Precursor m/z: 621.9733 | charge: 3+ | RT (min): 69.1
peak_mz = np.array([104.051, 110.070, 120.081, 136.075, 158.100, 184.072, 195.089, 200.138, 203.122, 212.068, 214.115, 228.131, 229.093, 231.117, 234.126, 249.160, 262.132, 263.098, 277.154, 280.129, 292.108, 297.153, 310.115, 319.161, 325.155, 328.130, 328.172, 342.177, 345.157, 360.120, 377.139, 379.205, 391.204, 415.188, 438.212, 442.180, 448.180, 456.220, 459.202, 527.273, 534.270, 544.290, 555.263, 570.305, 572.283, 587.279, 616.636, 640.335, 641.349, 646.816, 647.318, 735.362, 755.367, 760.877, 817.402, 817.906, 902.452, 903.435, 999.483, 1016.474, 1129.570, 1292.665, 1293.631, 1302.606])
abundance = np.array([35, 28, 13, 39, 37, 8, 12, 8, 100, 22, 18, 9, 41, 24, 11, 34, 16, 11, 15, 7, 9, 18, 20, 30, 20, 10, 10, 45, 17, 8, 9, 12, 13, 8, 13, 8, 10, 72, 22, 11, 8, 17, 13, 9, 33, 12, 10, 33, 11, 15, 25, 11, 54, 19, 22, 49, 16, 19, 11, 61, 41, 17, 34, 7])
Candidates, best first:
1) MVNNIYLNFDALHGDK - 99%
Monoisotopic mass: 1862.8985 Da
Precursor error: -0.2 ppm
Explained intensity: 65%
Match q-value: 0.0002
Order not fixed by the main ion series: M1-V2, A11-L12, G14-K16
Ion assignments: a2 at 203.122, y4 at 456.220, y9 at 1016.474, y7 at 755.367, int. NNI at 342.177, int. NN at 229.093, y10 at 1129.570, Imm-Y at 136.075, Imm-M at 104.051, int. IY-28 at 249.160, y6 at 640.335, b5 at 572.283, y3 at 319.161, Imm-H at 110.070, b2 at 231.117, b4 at 459.202, y14^2+ at 817.402, int. HGD at 310.115, a5 at 544.290, b3 at 345.157, y8 at 902.452, y11^2+ at 646.816, int. IY at 277.154, y4-18 at 438.212, b5-17 at 555.263, Imm-F at 120.081, int. HG at 195.089, b6 at 735.362, b3-17 at 328.130, int. NFDA at 448.180, b4-17 at 442.180

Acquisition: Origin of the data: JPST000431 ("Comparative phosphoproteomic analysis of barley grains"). Cleavage enzyme: trypsin. Analysis was carried out on TripleTOF 5600.